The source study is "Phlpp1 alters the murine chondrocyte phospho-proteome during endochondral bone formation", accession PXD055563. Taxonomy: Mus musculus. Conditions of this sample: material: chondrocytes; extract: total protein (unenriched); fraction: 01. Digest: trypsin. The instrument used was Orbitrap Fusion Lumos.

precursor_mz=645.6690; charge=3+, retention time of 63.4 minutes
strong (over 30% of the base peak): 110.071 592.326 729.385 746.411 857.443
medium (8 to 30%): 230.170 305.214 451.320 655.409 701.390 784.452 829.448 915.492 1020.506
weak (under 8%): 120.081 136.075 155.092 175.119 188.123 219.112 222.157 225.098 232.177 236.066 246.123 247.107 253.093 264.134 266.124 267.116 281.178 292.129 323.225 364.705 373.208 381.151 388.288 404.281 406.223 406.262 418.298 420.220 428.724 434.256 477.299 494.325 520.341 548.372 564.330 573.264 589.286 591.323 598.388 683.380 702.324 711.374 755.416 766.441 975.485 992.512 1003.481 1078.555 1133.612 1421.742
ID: (+304.21)-TADHQYMEGFK(+304.21) [0.99]
Monoisotopic mass: 1933.9853 Da
Share of listed intensity explained: 74%
Cleavages seen: 10 of 10
Source protein: Hsp90 co-chaperone Cdc37 (Cdc37, Q61081)
Protein positions: 244-254
Neutral mass: 1933.985 Da
Residues whose order the peaks leave open: none
Annotated peaks: 110.071: imm(H) | 120.081: imm(F) | 136.075: imm(Y) | 225.098: internal-DH-CO | 253.093: internal-DH | 264.134: internal-QY-CO | 266.124: internal-HQ | 292.129: internal-QY | 305.214: whole tag | 381.151: internal-DHQ | 406.262: b1 | 420.220: b5-H2O^2 | 451.320: y1 | 477.299: b2 | 564.330: a3 | 592.326: b3 | 598.388: y2 | 655.409: y3 | 701.390: a4 | 711.374: b4-H2O | 729.385: b4 | 766.441: y4-H2O | 784.452: y4 | 829.448: a5 | 857.443: b5 | 915.492: y5 | 992.512: a6 | 1003.481: b6-NH3 | 1020.506: b6 | 1078.555: y6